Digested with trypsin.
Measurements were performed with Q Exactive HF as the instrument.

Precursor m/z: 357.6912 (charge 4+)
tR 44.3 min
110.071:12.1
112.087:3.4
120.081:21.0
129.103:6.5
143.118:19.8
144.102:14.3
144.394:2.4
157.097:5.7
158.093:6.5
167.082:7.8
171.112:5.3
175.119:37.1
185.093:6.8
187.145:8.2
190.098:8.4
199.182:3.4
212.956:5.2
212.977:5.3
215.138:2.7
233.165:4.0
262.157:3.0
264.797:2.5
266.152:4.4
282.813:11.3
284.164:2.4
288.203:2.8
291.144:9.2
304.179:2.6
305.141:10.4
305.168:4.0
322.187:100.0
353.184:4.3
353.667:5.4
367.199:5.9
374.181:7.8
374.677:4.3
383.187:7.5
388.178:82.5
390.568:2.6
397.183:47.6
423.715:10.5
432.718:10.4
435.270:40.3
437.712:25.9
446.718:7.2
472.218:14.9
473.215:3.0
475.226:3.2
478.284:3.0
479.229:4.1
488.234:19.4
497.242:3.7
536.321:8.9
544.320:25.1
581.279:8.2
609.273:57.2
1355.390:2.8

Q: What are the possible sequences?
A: REGEHPSVTLFR
Confidence in the match: 99%

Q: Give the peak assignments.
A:
110.07,imm(H)
112.09,imm(R-NH3)
120.08,imm(F)
157.10,PS-CO internal
158.09,y1-NH3
167.08,PS-H2O internal
175.12,y1
185.09,PS internal
187.15,TL-CO internal
215.14,TL internal
304.18,y2-H2O
305.14,b5++
322.19,y2
353.18,p-H2O++++
353.67,b6++
388.18,b7-H2O++
397.18,b7++
435.27,y3
437.71,b8-H2O++
446.72,b8++
472.22,b4
488.23,b9-H2O++
497.24,b9++
536.32,y4
581.28,a5
609.27,b5